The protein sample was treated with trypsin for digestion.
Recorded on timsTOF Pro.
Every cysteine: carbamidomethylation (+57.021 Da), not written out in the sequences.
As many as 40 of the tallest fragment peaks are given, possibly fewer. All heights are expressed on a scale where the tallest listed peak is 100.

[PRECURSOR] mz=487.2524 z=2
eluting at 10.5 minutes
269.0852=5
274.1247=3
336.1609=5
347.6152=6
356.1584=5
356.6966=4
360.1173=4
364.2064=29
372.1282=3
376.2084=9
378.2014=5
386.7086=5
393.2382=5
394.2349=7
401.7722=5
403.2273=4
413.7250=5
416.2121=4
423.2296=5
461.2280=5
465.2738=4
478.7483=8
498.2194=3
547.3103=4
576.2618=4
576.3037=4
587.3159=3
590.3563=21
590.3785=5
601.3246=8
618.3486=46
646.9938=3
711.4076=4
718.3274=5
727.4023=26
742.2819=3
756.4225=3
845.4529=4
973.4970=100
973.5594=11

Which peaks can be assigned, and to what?
356.1584: y(3); 376.2084: b(3)-17; 393.2382: b(3); 413.7250: b(8)(2+); 547.3103: b(5); 590.3563: a(6); 601.3246: b(6)-17; 618.3486: b(6); 718.3274: y(7); 973.4970: parent

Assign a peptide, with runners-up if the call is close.
VRHPGAHAE
Estimated confidence: firm

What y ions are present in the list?
y3 and y7.

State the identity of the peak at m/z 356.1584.
The identity of the m/z 356.1584 peak is y(3): the last 3 residues (HAE), charge 1+.